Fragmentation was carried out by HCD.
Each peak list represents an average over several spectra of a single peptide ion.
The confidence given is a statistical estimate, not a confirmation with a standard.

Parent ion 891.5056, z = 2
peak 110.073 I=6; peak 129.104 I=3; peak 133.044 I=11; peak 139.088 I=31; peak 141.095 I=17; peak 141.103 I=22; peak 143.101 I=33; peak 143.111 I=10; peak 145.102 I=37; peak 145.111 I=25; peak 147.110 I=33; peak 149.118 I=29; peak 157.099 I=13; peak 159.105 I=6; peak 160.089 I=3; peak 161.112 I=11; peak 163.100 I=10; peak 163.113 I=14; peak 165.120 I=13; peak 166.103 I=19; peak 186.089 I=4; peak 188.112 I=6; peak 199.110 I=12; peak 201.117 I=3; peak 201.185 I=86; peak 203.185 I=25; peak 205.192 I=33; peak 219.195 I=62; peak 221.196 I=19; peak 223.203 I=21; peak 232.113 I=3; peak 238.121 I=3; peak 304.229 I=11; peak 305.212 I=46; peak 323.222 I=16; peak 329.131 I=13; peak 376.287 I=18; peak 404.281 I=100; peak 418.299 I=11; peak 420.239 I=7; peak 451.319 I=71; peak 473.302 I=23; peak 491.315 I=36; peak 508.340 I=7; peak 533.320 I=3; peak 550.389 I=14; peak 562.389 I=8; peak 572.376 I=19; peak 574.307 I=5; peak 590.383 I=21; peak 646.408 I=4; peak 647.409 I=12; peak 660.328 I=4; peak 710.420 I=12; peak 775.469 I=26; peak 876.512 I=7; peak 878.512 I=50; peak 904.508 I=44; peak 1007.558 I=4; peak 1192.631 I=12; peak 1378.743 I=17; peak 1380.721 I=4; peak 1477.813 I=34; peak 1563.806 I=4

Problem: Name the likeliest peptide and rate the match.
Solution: [+304.2054]-VSVGQEPAC[+57.0215]VK[+304.2054] [99%]

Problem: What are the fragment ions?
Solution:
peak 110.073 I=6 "?"; peak 129.104 I=3 "?"; peak 133.044 I=11 "immonium C(cam)"; peak 139.088 I=31 "?"; peak 141.095 I=17 "?"; peak 141.103 I=22 "?"; peak 143.101 I=33 "?"; peak 143.111 I=10 "?"; peak 145.102 I=37 "?"; peak 145.111 I=25 "?"; peak 147.110 I=33 "?"; peak 149.118 I=29 "?"; peak 157.099 I=13 "?"; peak 159.105 I=6 "?"; peak 160.089 I=3 "?"; peak 161.112 I=11 "?"; peak 163.100 I=10 "?"; peak 163.113 I=14 "?"; peak 165.120 I=13 "?"; peak 166.103 I=19 "?"; peak 186.089 I=4 "?"; peak 188.112 I=6 "?"; peak 199.110 I=12 "?"; peak 201.117 I=3 "?"; peak 201.185 I=86 "?"; peak 203.185 I=25 "?"; peak 205.192 I=33 "?"; peak 219.195 I=62 "?"; peak 221.196 I=19 "?"; peak 223.203 I=21 "?"; peak 232.113 I=3 "?"; peak 238.121 I=3 "?"; peak 304.229 I=11 "?"; peak 305.212 I=46 "tag ion"; peak 323.222 I=16 "?"; peak 329.131 I=13 "int. PAC[+57.0215]"; peak 376.287 I=18 "a1"; peak 404.281 I=100 "b1"; peak 418.299 I=11 "?"; peak 420.239 I=7 "?"; peak 451.319 I=71 "y1"; peak 473.302 I=23 "b2-H2O"; peak 491.315 I=36 "b2"; peak 508.340 I=7 "?"; peak 533.320 I=3 "?"; peak 550.389 I=14 "y2"; peak 562.389 I=8 "a3"; peak 572.376 I=19 "b3-H2O"; peak 574.307 I=5 "?"; peak 590.383 I=21 "b3"; peak 646.408 I=4 "?"; peak 647.409 I=12 "b4"; peak 660.328 I=4 "?"; peak 710.420 I=12 "y3"; peak 775.469 I=26 "b5"; peak 876.512 I=7 "a6"; peak 878.512 I=50 "y5"; peak 904.508 I=44 "b6"; peak 1007.558 I=4 "y6"; peak 1192.631 I=12 "y8"; peak 1378.743 I=17 "y10"; peak 1380.721 I=4 "?"; peak 1477.813 I=34 "?"; peak 1563.806 I=4 "?"

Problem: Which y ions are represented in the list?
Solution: y1, y2, y3, y5, y6, y8 and y10.

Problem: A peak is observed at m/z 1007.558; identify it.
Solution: The peak at m/z 1007.558 is assigned to y6, which represents the last 6 residues (EPACVK), charge 1+.